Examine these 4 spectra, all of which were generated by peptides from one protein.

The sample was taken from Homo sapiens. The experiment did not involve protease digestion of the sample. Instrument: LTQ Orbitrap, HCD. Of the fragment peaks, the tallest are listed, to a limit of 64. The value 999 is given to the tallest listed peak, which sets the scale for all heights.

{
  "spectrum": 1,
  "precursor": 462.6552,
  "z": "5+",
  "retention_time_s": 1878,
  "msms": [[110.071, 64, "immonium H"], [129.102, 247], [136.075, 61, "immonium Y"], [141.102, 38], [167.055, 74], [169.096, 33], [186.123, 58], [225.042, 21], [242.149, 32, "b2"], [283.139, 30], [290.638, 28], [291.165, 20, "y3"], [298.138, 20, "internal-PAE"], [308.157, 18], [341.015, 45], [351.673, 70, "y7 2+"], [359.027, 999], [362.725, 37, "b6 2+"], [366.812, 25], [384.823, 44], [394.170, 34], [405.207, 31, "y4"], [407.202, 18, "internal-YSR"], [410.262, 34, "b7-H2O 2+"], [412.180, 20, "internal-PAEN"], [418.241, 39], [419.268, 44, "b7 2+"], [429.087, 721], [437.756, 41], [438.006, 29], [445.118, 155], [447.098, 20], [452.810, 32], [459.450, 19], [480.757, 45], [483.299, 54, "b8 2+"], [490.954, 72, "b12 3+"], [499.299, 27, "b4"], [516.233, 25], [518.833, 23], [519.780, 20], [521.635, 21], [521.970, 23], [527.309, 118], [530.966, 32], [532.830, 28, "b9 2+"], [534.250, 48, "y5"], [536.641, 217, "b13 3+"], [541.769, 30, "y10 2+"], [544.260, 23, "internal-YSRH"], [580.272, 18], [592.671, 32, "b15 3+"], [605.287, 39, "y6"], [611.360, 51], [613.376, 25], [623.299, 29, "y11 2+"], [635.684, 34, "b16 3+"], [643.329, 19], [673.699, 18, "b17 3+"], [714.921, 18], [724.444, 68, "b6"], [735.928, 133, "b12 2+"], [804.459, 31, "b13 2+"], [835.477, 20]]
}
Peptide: IQRTPKIQVYSRHPAENGKS
Est. probability: 99%

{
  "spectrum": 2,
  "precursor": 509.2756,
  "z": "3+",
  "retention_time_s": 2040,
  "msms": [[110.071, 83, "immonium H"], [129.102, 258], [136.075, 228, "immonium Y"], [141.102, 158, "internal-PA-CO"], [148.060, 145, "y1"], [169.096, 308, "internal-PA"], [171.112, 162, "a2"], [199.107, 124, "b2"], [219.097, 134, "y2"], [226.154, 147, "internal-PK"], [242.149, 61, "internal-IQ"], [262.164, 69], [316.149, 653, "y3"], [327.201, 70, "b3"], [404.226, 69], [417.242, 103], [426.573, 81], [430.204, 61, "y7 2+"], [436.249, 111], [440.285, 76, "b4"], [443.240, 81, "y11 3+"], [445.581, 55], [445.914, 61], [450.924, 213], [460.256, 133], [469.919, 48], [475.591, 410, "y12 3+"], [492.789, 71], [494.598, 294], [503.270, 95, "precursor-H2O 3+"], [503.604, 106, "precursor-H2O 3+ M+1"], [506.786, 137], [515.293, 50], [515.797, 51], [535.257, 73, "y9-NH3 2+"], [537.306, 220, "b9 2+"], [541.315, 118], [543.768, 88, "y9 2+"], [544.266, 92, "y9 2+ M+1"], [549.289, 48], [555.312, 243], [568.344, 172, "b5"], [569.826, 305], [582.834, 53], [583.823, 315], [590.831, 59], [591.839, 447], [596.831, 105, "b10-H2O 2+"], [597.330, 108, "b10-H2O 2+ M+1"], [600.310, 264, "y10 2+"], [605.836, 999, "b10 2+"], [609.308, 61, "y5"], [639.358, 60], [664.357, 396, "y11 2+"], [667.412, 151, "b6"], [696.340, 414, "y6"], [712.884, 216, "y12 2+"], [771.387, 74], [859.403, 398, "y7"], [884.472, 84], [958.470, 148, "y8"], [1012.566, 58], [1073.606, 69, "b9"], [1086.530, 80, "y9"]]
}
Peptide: TPKIQVYSRHPAE
Est. probability: 99%

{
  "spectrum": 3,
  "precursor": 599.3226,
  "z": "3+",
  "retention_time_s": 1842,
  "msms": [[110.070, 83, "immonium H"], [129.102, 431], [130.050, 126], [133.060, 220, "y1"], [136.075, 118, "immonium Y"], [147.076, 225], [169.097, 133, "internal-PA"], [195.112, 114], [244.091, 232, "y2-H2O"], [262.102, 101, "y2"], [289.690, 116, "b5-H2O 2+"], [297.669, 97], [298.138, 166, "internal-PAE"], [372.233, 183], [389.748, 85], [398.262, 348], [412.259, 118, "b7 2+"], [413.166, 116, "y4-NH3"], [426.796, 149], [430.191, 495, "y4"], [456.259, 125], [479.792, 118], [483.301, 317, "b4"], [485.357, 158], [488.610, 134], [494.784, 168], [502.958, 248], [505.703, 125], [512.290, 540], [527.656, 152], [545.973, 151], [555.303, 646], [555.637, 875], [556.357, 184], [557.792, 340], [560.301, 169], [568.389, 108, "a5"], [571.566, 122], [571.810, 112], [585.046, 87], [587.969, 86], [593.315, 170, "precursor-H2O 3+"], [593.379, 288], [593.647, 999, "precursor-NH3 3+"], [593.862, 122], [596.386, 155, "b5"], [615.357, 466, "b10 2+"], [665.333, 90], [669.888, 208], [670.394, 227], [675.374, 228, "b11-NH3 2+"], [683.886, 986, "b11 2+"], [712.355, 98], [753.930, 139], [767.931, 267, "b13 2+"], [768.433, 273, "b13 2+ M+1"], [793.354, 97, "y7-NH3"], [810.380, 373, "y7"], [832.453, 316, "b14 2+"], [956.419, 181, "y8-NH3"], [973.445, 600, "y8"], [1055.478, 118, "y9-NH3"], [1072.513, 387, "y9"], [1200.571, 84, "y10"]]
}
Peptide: RTPKIQVYSRHPAEN
Est. probability: 99%

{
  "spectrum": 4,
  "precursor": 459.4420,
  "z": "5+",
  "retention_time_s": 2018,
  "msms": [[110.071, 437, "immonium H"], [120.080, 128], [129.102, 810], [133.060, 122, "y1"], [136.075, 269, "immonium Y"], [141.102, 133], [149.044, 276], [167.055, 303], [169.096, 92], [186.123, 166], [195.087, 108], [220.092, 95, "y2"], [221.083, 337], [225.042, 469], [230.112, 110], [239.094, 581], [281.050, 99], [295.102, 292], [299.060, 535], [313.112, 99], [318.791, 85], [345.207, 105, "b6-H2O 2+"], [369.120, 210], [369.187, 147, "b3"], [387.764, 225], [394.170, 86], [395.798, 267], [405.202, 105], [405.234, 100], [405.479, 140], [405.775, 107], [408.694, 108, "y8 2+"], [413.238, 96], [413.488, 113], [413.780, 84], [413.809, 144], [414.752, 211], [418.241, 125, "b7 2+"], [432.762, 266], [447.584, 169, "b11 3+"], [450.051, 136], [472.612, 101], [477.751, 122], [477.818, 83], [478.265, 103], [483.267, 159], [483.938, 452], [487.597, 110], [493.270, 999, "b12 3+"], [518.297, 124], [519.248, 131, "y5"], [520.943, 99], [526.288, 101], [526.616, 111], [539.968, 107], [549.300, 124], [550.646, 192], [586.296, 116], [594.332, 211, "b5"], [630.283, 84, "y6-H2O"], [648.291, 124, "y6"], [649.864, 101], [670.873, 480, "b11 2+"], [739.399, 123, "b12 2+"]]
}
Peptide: (pyro)-QRTPKIQVYSRHPAENGKSN
Est. probability: 99%

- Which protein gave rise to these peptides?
  Beta-2-microglobulin (B2M, P61769).

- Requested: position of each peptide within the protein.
  IQRTPKIQVYSRHPAENGKS (21-40), QRTPKIQVYSRHPAENGKSN (22-41), RTPKIQVYSRHPAEN (23-37), TPKIQVYSRHPAE (24-36).

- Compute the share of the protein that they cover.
  They cover 21 of 119 residues (18%).